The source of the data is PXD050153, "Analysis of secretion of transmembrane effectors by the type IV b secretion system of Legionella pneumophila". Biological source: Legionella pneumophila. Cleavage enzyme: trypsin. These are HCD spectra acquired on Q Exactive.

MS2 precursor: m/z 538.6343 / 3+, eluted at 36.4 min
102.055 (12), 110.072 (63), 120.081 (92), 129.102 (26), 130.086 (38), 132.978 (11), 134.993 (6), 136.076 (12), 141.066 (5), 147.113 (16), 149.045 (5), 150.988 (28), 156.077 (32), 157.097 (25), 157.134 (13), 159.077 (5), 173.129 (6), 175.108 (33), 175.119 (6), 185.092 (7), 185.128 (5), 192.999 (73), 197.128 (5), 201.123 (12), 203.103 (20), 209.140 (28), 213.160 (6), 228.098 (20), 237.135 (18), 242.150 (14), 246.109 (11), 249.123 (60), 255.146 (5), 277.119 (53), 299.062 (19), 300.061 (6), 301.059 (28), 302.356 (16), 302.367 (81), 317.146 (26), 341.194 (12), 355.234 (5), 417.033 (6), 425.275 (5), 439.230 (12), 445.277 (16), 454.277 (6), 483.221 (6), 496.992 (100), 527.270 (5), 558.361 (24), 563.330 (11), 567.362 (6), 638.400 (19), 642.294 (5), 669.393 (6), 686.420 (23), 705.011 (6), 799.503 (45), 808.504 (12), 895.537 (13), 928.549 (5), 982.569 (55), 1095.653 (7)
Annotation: {"y1": 147.113, "y3": 341.194, "y4": 454.277, "y5": 567.362, "y6": 638.400, "y8": 808.504, "y9": 895.537, "y10": 982.569, "y11": 1095.653, "b2": 203.103, "y1-H2O": 129.102, "y1-NH3": 130.086, "b2-H2O": 185.092, "a2": 175.108, "internal SSA-H2O": 228.098, "internal GLA": 242.150, "internal SSA": 246.109, "internal SSAA": 317.146, "internal GLAL": 355.234, "imm H": 110.072}
Hits:
  TTSSAAISSGLALLGHK	high
Elemental formula: C69H120N20O24 | Theoretical neutral mass: 1612.8784 Da | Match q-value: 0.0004 | Organism: Legionella pneumophila | Precursor neutral mass: 1612.881 Da